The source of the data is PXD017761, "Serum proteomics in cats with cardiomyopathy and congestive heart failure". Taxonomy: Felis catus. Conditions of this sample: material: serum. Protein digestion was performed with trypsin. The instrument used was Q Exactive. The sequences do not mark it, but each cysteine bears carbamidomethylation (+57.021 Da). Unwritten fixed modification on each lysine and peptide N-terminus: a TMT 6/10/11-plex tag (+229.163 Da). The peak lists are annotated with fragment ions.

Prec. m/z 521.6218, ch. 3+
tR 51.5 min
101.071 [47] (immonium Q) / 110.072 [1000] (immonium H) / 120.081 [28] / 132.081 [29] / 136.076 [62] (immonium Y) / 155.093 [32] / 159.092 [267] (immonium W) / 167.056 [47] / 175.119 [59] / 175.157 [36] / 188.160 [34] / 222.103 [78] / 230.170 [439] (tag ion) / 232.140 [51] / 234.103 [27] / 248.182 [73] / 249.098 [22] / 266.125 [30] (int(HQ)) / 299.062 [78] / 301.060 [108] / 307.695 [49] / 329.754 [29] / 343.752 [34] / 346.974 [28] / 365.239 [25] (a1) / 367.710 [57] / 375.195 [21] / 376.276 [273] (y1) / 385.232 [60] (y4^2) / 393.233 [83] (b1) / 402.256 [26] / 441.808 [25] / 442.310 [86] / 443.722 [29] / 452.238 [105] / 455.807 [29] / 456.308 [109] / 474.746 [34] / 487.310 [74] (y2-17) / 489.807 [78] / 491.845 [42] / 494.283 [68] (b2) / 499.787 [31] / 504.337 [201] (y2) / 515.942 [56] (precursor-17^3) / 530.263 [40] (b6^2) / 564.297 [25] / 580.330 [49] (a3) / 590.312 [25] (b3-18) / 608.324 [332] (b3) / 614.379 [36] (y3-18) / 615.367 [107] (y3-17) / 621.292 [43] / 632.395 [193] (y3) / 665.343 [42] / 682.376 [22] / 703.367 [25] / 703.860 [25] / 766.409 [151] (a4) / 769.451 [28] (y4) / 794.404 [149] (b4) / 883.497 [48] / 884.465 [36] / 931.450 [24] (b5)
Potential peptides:
1. YTNWHQQK	99%
Molecular formula: C66[13C]8H109N17[15N]2O18 | Theoretical neutral mass: 1561.8407 Da | Cleavages seen: 7 of 7 | Observed mass: 1561.844 Da | Order not fixed by the main ion series: none